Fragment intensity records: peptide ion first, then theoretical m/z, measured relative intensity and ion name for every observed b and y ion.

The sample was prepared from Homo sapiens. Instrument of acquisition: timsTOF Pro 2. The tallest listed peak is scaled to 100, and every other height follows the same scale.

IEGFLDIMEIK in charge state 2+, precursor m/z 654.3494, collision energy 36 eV
260.20;32 [y2+]  300.16;77 [b3+]  447.22;33 [b4+]
633.36;30 [y5+]  748.39;45 [y6+]  788.42;43 [b7+]
861.48;35 [y7+]  1008.54;58 [y8+]  1065.56;100 [y9+]
1194.61;73 [y10+]

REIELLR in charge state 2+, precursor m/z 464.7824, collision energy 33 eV
286.15;43 [b2+]  288.20;60 [y2+]  399.24;39 [b3+]
401.29;20 [y3+]  528.28;100 [b4+]  530.33;23 [y4+]
641.36;88 [b5+]  643.41;36 [y5+]  754.45;69 [b6+]
772.46;32 [y6+]

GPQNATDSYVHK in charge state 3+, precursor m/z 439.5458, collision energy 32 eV
284.17;65 [y2+]  383.24;43 [y3+]  397.18;59 [b4+]
468.22;65 [b5+]  546.30;100 [y4+]  581.78;63 [y10++]
633.34;8 [y5+]  684.29;54 [b7+]  748.36;55 [y6+]

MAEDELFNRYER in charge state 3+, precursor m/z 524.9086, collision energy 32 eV
304.16;33 [y2+]  442.72;42 [y6++]  467.22;10 [y3+]
499.26;39 [y7++]  563.79;100 [y8++]  621.30;27 [y9++]
685.82;45 [y10++]  721.34;64 [y11++]